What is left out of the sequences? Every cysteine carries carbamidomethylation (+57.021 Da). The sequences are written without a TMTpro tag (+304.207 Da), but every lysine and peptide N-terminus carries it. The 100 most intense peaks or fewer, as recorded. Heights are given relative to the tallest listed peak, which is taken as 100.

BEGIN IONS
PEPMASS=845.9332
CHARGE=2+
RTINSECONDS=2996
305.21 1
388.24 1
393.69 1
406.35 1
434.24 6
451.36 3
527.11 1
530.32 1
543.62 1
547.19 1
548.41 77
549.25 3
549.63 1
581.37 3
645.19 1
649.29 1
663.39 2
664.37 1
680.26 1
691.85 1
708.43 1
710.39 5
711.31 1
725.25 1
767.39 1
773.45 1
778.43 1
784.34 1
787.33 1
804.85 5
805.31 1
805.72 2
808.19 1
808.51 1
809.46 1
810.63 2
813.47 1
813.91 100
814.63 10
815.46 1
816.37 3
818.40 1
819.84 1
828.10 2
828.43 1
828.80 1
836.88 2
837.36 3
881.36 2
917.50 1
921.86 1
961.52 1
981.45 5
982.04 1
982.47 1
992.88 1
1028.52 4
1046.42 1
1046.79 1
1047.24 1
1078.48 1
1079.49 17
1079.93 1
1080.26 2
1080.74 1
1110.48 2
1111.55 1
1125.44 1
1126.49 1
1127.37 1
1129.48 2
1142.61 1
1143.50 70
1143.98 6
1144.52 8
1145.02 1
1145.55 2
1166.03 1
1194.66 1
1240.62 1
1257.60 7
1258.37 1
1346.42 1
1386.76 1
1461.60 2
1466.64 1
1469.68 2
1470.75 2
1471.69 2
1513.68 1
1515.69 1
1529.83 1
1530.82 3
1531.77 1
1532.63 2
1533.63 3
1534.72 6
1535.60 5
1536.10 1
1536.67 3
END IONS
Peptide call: EFEGNM[+15.9949]DPK (prob. 0.99)
Mods: oxidation on M6; Share of listed intensity explained: 43%; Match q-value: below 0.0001; Protein: Multifunctional 2-oxoglutarate metabolism enzyme (KY5_5413c, A0A291QFE9); Location: 603-611; Organism: Streptomyces formicae; Measured neutral mass: 1689.852 Da
Labelled peaks: 548.41 -> y2; 1143.50 -> b7; 1257.60 -> y8; 434.24 -> b1; 710.39 -> b3; 981.45 -> y6; 1028.52 -> b6; 549.25 -> y2 M+1; 581.37 -> b2; 451.36 -> y1; 881.36 -> b5; 836.88 -> prec-18^2+; 1110.48 -> y7; 711.31 -> b3 M+1; 1111.55 -> y7 M+1

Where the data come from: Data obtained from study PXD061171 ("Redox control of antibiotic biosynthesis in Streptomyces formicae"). The sample was prepared from Streptomyces formicae. Conditions of this sample: material: whole-cell biomass; medium: SFM agar; time: 5 days growth. Cleaved with trypsin. Run on Orbitrap Eclipse, fragmented with CID. MS2 resolution: low (0.5 m/z tolerance).